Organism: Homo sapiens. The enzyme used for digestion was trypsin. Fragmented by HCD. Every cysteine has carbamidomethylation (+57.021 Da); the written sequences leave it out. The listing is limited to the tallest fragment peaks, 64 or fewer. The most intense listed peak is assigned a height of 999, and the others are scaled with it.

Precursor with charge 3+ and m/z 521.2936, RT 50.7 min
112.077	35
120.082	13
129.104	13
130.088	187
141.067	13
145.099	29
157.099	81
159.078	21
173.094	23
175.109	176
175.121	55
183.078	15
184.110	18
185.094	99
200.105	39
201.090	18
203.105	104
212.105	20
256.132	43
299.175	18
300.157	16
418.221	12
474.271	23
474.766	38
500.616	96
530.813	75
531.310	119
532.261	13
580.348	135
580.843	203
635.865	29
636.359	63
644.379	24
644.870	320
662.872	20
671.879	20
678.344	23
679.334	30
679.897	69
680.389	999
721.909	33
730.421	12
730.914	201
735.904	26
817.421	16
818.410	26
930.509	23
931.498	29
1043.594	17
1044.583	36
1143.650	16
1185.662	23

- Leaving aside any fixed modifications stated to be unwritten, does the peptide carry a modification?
  Yes, list deamidation on Q12.

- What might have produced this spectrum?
  TTAQVLIRFPMQ[Deamidated]R
Probability correct: 99%

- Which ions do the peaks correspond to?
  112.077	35 [?]
120.082	13 [imm. F]
129.104	13 [?]
130.088	187 [?]
141.067	13 [?]
145.099	29 [TA-CO internal]
157.099	81 [?]
159.078	21 [?]
173.094	23 [TA internal]
175.109	176 [a2]
175.121	55 [y1]
183.078	15 [?]
184.110	18 [?]
185.094	99 [b2-H2O]
200.105	39 [AQ internal]
201.090	18 [?]
203.105	104 [b2]
212.105	20 [?]
256.132	43 [b3-H2O]
299.175	18 [AQV internal]
300.157	16 [?]
418.221	12 [y6^2]
474.271	23 [?]
474.766	38 [y7^2]
500.616	96 [?]
530.813	75 [?]
531.310	119 [y8^2]
532.261	13 [y4]
580.348	135 [?]
580.843	203 [y9^2]
635.865	29 [?]
636.359	63 [y10-NH3^2]
644.379	24 [?]
644.870	320 [y10^2]
662.872	20 [?]
671.879	20 [y11-NH3^2]
678.344	23 [?]
679.334	30 [y5]
679.897	69 [?]
680.389	999 [y11^2]
721.909	33 [y12-H2O^2]
730.421	12 [?]
730.914	201 [y12^2]
735.904	26 [?]
817.421	16 [?]
818.410	26 [y6-NH3]
930.509	23 [?]
931.498	29 [y7-NH3]
1043.594	17 [?]
1044.583	36 [y8-NH3]
1143.650	16 [y9-NH3]
1185.662	23 [?]

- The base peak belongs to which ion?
  Assignment for m/z 680.389: y11^2, i.e. the last 11 residues (AQVLIRFPMQR), charge 2+.

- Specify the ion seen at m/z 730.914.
  The ion observed at m/z 730.914 is y12^2. It represents the last 12 residues (TAQVLIRFPMQR), charge 2+.